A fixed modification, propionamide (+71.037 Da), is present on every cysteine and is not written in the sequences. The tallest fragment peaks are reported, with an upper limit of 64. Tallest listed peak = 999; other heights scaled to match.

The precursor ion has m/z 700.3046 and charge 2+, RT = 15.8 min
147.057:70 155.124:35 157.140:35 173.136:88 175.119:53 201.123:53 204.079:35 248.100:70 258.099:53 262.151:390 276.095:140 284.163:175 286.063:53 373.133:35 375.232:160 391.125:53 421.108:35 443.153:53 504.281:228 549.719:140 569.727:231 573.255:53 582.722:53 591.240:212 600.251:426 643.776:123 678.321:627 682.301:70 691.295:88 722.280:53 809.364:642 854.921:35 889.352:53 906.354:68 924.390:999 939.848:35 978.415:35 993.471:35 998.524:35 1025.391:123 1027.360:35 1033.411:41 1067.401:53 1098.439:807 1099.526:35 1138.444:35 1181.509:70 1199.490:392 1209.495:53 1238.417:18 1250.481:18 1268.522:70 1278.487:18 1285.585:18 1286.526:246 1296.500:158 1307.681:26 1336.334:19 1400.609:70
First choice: LSTCDMCEISR
Probability: 99%
Modifications: only the fixed ones; Molecular formula: C54H94N16O21S3; Calculated monoisotopic mass: 1398.5942 Da; Error: +0.3 ppm; Intensity explained: 73%; Backbone bonds with an ion: 10 of 10; Taxon: Dicentrarchus labrax
Matched peaks: y1 = 175.119, y2 = 262.151, y3 = 375.232, y4 = 504.281, y5 = 678.321, y6 = 809.364, y7 = 924.390, y8 = 1098.439, y8^2+ = 549.719, y9 = 1199.490, y9^2+ = 600.251, y10 = 1286.526, b2 = 201.123, b5 = 591.240, b6 = 722.280, b8 = 1025.391, b9 = 1138.444, y10-H2O = 1268.522, b3-H2O = 284.163, prec-H2O^2+ = 691.295, TCD internal = 391.125

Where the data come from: The sample is from Dicentrarchus labrax. Conditions of this sample: run type: pooled QC. The protease here was trypsin. Mass spectrometer used: TripleTOF 5600.